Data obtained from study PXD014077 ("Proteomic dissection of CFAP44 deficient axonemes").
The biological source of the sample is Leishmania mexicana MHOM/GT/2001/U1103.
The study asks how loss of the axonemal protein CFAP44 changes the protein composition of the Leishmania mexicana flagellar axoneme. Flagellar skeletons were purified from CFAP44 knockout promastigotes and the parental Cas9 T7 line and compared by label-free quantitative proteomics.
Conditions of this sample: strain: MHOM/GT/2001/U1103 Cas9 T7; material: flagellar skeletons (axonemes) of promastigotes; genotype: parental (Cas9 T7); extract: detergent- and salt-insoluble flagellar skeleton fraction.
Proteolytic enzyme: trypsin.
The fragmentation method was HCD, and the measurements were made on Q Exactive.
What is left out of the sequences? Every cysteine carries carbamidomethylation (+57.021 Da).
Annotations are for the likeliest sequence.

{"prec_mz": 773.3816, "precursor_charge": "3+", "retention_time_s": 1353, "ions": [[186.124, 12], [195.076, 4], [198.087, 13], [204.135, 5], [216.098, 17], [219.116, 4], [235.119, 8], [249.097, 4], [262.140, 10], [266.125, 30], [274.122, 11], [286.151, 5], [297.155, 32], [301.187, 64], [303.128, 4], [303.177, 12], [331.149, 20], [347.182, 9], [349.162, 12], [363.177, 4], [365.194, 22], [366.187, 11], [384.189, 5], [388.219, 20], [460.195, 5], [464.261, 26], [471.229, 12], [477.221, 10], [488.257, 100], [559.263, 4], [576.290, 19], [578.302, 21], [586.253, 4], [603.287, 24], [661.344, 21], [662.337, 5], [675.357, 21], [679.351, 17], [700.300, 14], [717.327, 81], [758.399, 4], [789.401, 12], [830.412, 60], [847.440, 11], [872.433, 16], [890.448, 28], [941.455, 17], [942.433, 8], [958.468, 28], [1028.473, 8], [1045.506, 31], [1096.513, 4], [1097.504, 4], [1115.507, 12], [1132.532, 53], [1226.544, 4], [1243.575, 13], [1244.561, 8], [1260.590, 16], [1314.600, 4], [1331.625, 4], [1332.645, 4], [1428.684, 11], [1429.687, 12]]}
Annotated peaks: [(195.076, "b2-NH3"), (198.087, "int. NT-H2O"), (216.098, "int. NT"), (235.119, "int. PH"), (266.125, "int. HQ"), (286.151, "y2-NH3"), (297.155, "int. PAQ"), (303.128, "int. QSS"), (303.177, "y2"), (331.149, "b3-H2O"), (349.162, "b3"), (363.177, "int. PHQ"), (365.194, "int. HQV"), (384.189, "int. NTPA"), (460.195, "b4-NH3"), (464.261, "int. HQVV"), (471.229, "y4-NH3"), (477.221, "b4"), (488.257, "y4"), (559.263, "b5-NH3"), (576.290, "b5"), (586.253, "y5-NH3"), (603.287, "y5"), (675.357, "b6"), (700.300, "y6-NH3"), (717.327, "y6"), (789.401, "b7"), (830.412, "y7"), (872.433, "b8-H2O"), (890.448, "b8"), (958.468, "y8"), (1028.473, "y9-NH3"), (1045.506, "y9"), (1115.507, "y10-NH3"), (1132.532, "y10"), (1243.575, "y11-NH3"), (1260.590, "y11"), (1314.600, "y12-NH3"), (1331.625, "y12"), (1428.684, "y13"), (1429.687, "y13 iso1")]
Best hit: NPHQVVNTPAQSSQLNDGQQR, probability 99%
Molecular formula: C94H152N34O35
Cleavages seen: 16 of 20
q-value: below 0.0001
Species: Leishmania mexicana
Observed mass: 2317.123 Da
Stretches of unproven order: N1-H3, G18-Q19, Q20-R21